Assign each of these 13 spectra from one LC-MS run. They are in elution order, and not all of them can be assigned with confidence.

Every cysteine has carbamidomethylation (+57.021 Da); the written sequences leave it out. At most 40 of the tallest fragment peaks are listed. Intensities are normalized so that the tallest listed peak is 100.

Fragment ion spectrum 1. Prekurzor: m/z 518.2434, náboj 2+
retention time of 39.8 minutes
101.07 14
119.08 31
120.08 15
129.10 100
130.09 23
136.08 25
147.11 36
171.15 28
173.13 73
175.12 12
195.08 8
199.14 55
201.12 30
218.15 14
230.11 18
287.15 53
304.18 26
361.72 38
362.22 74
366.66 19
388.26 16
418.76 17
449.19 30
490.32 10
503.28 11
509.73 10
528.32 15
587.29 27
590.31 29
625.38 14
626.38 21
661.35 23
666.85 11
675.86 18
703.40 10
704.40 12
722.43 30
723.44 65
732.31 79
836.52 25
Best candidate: unassigned
Measured neutral mass: 1034.472 Da

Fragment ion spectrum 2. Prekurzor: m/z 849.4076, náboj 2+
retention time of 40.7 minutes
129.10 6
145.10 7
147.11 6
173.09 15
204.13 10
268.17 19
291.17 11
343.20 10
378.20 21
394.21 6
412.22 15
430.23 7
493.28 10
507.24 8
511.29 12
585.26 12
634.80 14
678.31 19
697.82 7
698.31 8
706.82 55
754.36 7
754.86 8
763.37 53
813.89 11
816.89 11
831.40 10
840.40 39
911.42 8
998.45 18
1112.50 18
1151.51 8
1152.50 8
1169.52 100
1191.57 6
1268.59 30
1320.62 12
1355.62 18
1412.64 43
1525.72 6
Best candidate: ATIGSVGNSD[Dehydrated]HGLESSGK (80%) or ATIGSVGNS[Dehydrated]DHGLESSGK (5%) or something unlisted (15%)
Positional isomers that this scan does not fully resolve.
Measured neutral mass: 1696.801 Da
Peak identities (top candidate): {"129.10": "y1-H2O", "145.10": "a2", "147.11": "y1", "173.09": "b2", "204.13": "y2", "268.17": "b3-H2O", "291.17": "y3", "343.20": "b4", "378.20": "y4", "412.22": "b5-H2O", "430.23": "b5", "507.24": "y5", "511.29": "b6-H2O", "585.26": "y12++", "634.80": "y13++", "678.31": "y14++", "697.82": "y15-H2O++", "698.31": "y15-NH3++", "706.82": "y15++", "754.36": "y16-H2O++", "754.86": "y16-NH3++", "763.37": "y16++", "813.89": "y17++", "840.40": "precursor-H2O++", "911.42": "y9", "998.45": "y10", "1112.50": "y11", "1151.51": "y12-H2O", "1152.50": "y12-NH3", "1169.52": "y12", "1191.57": "b13", "1268.59": "y13", "1320.62": "b14", "1355.62": "y14", "1412.64": "y15", "1525.72": "y16"}

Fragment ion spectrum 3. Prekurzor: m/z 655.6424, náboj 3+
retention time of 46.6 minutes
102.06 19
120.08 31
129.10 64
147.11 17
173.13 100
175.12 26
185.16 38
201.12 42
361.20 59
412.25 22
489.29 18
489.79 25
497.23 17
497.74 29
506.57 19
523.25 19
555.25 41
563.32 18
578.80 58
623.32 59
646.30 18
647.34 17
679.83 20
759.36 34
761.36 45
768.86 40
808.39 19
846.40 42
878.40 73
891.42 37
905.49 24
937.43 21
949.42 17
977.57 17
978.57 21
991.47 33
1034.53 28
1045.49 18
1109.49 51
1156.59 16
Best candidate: EGELN[Deamidated]DKQLEDGMTEKK (70%) or EGELNDKQ[Deamidated]LEDGMTEKK (5%) or something unlisted (25%)
Positional isomers that this scan does not fully resolve.
Measured neutral mass: 1963.905 Da
Peak identities (top candidate): {"102.06": "a1", "129.10": "y1-H2O", "147.11": "y1", "768.86": "y13++", "808.39": "y7", "937.43": "y8"}

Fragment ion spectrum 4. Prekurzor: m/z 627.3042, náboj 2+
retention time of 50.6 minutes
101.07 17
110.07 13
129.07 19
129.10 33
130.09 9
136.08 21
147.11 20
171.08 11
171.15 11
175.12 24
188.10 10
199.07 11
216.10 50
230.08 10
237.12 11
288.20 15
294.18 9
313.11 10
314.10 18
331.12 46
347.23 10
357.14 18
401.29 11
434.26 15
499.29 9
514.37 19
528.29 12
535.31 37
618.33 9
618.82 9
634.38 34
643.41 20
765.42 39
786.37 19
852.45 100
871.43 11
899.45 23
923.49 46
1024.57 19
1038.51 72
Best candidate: TNN[Deamidated]ASMVTSSLK (99%)
Intensity explained: 63%
Measured neutral mass: 1252.594 Da
Peak identities: {"129.10": "y1-H2O", "130.09": "y1-NH3", "147.11": "y1", "188.10": "a2", "199.07": "b2-NH3", "216.10": "b2", "230.08": "int(NN[Deamidated])", "313.11": "b3-H2O", "314.10": "b3-NH3", "331.12": "b3", "347.23": "y3", "434.26": "y4", "535.31": "y5", "634.38": "y6", "765.42": "y7", "852.45": "y8", "923.49": "y9", "1038.51": "y10"}

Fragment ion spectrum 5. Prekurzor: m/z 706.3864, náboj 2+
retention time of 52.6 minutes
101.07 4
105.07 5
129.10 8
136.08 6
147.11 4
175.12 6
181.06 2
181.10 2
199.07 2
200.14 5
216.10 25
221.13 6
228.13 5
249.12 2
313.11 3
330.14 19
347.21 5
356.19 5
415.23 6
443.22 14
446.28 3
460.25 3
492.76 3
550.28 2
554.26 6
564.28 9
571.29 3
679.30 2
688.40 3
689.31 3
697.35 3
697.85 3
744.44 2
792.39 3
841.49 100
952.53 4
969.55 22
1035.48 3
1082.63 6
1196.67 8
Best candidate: SQNLQPGQIVTAR (99%)
Intensity explained: 77%
Measured neutral mass: 1410.758 Da
Peak identities: {"101.07": "imm(Q)", "175.12": "y1", "199.07": "b2-NH3", "200.14": "int(NL-CO)", "216.10": "b2", "228.13": "int(NL)", "313.11": "b3-NH3", "330.14": "b3", "347.21": "y3", "356.19": "int(QNL)", "415.23": "a4", "443.22": "b4", "446.28": "y4", "554.26": "b5-NH3", "571.29": "b5", "744.44": "y7", "841.49": "y8", "952.53": "y9-NH3", "969.55": "y9", "1082.63": "y10", "1196.67": "y11"}

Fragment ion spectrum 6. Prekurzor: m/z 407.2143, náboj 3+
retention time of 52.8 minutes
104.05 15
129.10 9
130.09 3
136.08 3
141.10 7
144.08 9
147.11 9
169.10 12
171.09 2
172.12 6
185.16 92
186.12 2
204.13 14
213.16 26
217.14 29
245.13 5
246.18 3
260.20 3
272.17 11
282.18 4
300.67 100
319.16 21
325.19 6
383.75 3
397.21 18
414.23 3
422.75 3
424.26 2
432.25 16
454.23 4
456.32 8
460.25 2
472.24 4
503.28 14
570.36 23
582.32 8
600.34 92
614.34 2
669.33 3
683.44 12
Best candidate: DPYLDKEALR (45%) or MGEREIAEGVK via the M+1 peak (20%) or something unlisted (35%)
The fragments do not clearly separate these candidates.
Measured neutral mass: 1218.621 Da
Peak identities (top candidate): {"136.08": "imm(Y)", "414.23": "y7-NH3++", "422.75": "y7++"}

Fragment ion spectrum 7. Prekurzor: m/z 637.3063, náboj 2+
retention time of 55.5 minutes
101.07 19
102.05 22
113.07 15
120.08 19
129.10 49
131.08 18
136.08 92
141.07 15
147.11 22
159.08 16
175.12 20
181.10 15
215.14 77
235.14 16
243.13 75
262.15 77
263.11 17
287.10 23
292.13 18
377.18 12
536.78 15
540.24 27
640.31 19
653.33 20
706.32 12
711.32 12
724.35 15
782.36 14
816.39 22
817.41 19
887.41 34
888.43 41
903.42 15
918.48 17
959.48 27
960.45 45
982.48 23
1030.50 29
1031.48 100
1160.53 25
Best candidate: IEAGSYIYN[Deamidated]SR (99%)
Intensity explained: 50%
Measured neutral mass: 1272.598 Da
Peak identities: {"102.05": "imm(E)", "136.08": "imm(Y)", "175.12": "y1", "215.14": "a2", "243.13": "b2", "262.15": "y2", "377.18": "y3", "540.24": "y4", "653.33": "y5", "816.39": "y6", "903.42": "y7", "1031.48": "y9", "1160.53": "y10"}

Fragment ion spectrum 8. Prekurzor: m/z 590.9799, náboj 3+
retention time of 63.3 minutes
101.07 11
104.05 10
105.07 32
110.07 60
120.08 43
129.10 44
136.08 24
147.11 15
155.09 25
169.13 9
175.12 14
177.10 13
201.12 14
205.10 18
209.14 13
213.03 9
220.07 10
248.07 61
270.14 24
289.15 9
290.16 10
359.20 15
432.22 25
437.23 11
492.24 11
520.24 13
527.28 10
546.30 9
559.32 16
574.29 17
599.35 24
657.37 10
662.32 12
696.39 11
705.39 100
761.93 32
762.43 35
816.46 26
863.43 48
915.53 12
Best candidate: SCLPDGPKVGSISISPR via the M+1 peak (50%) or SCLPDGPKVGSISLSPR via the M+1 peak (50%)
Mass alone cannot separate the I and L versions.
Measured neutral mass: 1769.918 Da (M+1 peak)
Peak identities (top candidate): {"175.12": "y1", "220.07": "a2", "248.07": "b2", "359.20": "y3", "559.32": "y5", "599.35": "y12++", "696.39": "y14-H2O++", "705.39": "y14++", "761.93": "y15++", "762.43": "y15++ 13C", "816.46": "y8", "915.53": "y9"}

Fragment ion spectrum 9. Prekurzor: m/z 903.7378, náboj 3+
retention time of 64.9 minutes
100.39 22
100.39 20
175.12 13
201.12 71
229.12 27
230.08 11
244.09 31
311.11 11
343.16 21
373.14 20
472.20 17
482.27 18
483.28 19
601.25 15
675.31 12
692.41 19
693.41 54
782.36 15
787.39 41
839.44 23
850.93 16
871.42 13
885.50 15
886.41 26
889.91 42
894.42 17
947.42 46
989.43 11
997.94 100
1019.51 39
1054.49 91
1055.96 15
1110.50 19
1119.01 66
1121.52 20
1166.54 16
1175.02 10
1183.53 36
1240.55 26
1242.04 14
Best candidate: DLNEELTDSQMNRPYDSPHSFGR via the M+1 peak (90%)
Intensity explained: 64%
Measured neutral mass: 2708.192 Da (M+1 peak)
Peak identities: {"175.12": "y1", "201.12": "a2", "229.12": "b2", "244.09": "int(NE)", "343.16": "b3", "373.14": "int(NEE)", "472.20": "b4", "601.25": "b5", "782.36": "y13++", "787.39": "y7", "889.91": "y15++", "947.42": "y16++", "989.43": "y17-NH3++", "997.94": "y17++", "1054.49": "y18++", "1110.50": "y19-NH3++", "1119.01": "y19++", "1175.02": "y20-NH3++", "1183.53": "y20++", "1240.55": "y21++"}

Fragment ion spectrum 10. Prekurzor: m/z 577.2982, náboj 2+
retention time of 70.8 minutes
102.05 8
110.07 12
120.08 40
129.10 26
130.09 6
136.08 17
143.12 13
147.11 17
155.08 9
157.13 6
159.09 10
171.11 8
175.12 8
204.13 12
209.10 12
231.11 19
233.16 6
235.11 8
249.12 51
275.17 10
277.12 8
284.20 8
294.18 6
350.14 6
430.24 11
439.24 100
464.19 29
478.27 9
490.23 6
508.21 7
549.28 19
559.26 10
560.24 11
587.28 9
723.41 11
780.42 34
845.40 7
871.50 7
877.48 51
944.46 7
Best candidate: EFPGSTFIAGK (99%)
Intensity explained: 60%
Measured neutral mass: 1152.582 Da
Peak identities: {"102.05": "a1", "120.08": "imm(F)", "129.10": "y1-H2O", "130.09": "y1-NH3", "147.11": "y1", "155.08": "int(PG)", "204.13": "y2", "249.12": "a2", "275.17": "y3", "277.12": "b2", "430.24": "y9-H2O++", "439.24": "y9++", "723.41": "y7", "780.42": "y8", "877.48": "y9"}

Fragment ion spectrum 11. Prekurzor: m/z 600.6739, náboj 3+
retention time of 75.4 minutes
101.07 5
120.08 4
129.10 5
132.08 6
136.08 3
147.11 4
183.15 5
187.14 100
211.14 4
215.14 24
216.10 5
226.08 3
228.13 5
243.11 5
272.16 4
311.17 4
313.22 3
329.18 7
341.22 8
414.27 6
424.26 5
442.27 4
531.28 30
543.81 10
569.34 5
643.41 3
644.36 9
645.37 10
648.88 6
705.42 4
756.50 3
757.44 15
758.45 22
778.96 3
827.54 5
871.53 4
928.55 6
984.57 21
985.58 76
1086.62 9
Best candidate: NQFLPIPTKELGVNTK via the M+1 peak (90%)
Intensity explained: 13%
Measured neutral mass: 1799.000 Da (M+1 peak)
Peak identities: {"101.07": "imm(Q)", "120.08": "imm(F)", "129.10": "y1-H2O", "147.11": "y1", "226.08": "b2-NH3", "243.11": "b2", "543.81": "y10++", "648.88": "y12++", "705.42": "y13++", "778.96": "y14++", "1086.62": "y10"}

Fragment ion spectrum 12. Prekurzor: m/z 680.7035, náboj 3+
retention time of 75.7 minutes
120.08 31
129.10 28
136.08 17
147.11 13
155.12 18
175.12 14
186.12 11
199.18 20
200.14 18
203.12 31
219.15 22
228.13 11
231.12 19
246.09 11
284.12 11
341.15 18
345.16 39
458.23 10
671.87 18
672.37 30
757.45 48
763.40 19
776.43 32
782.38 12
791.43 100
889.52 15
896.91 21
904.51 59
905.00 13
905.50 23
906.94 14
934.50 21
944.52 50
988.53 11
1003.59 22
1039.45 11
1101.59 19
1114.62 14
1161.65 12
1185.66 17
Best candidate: VMNLPEGIAGIPEKSGIASR via the M+1 peak (90%)
Intensity explained: 36%
Measured neutral mass: 2039.089 Da (M+1 peak)
Peak identities: {"175.12": "y1", "203.12": "a2", "231.12": "b2", "284.12": "int(PEG)", "345.16": "b3", "791.43": "y16++", "905.00": "y18++", "905.50": "y18++ 13C", "944.52": "y9", "1114.62": "y11", "1185.66": "y12"}

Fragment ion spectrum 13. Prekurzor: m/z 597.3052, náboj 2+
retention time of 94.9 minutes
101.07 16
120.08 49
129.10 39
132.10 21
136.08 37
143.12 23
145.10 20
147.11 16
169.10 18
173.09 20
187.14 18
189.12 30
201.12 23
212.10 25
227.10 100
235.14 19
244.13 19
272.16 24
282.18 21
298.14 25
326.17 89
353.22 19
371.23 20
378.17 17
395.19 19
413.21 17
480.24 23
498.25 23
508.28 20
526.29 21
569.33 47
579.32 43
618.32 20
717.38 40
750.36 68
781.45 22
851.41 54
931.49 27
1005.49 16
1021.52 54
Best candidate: ATGLTPEEIAGL + a sodium ion in place of a proton (+21.982 Da) (site open) (40%) or something unlisted (60%)
Measured neutral mass: 1192.596 Da
Peak identities: {"132.10": "y1", "145.10": "a2", "173.09": "b2", "189.12": "y2", "212.10": "b3-H2O", "272.16": "int(TGL)", "750.36": "y7", "851.41": "y8", "1005.49": "b10", "1021.52": "y10"}

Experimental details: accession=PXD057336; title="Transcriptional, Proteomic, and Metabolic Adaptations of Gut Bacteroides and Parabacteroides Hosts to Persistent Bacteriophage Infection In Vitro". The proteins underwent trypsin digestion. Measured on Orbitrap Exploris 480 (HCD).